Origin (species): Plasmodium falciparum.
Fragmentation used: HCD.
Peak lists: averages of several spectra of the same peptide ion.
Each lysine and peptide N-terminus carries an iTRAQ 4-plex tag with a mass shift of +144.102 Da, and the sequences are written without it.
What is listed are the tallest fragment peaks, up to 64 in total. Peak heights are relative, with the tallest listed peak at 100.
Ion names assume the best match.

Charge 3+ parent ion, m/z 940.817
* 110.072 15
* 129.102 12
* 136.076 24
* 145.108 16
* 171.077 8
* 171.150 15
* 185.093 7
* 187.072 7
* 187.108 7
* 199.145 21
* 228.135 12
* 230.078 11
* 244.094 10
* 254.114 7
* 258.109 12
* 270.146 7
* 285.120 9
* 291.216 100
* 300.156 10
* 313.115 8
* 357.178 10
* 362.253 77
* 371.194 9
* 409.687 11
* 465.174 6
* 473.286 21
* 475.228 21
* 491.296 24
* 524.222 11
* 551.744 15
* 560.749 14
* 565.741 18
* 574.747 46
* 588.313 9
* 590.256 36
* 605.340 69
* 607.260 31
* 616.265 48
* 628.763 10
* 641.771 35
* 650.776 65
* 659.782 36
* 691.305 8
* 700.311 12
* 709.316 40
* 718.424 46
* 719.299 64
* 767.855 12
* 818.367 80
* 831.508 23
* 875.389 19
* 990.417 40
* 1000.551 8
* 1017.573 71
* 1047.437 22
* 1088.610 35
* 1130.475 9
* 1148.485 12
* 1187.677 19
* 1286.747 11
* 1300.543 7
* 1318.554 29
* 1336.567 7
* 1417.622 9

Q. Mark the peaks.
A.
| m/z | ion |
|---|---|
| 291.216 | y1 |
| 362.253 | y2 |
| 491.296 | y3 |
| 605.340 | y4 |
| 718.424 | y5 |
| 831.508 | y6 |
| 1017.573 | y8 |
| 1088.610 | y9 |
| 1187.677 | y10 |
| 1286.747 | y11 |
| 475.228 | b3 |
| 590.256 | b4 |
| 719.299 | b5 |
| 818.367 | b6 |
| 875.389 | b7 |
| 990.417 | b8 |
| 1047.437 | b9 |
| 1148.485 | b10 |
| 1336.567 | b12 |
| 473.286 | y3-H2O |
| 588.313 | y4-NH3 |
| 1000.551 | y8-NH3 |
| 1130.475 | b10-H2O |
| 1318.554 | b12-H2O |
| 1417.622 | b13-H2O |
| 691.305 | a5 |
| 171.150 | VV-CO internal |
| 187.072 | GE internal |
| 187.108 | SV internal |
| 199.145 | VV internal |
| 228.135 | LN internal |
| 230.078 | GDG internal |
| 244.094 | QD internal |
| 258.109 | AGE internal |
| 300.156 | GEL internal |
| 357.178 | LNE internal |
| 371.194 | AGEL internal |
| 145.108 | cleaved tag |

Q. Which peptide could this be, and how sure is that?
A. SQDDEVGDGTTSVVVVAGELLNEAK - 0.99

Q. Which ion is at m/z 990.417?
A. The ion observed at m/z 990.417 is b8. It represents the first 8 residues (SQDDEVGD), charge 1+.

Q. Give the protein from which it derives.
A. T-complex protein 1 subunit eta (MAL3P3.6, O77323), residues 87 to 111.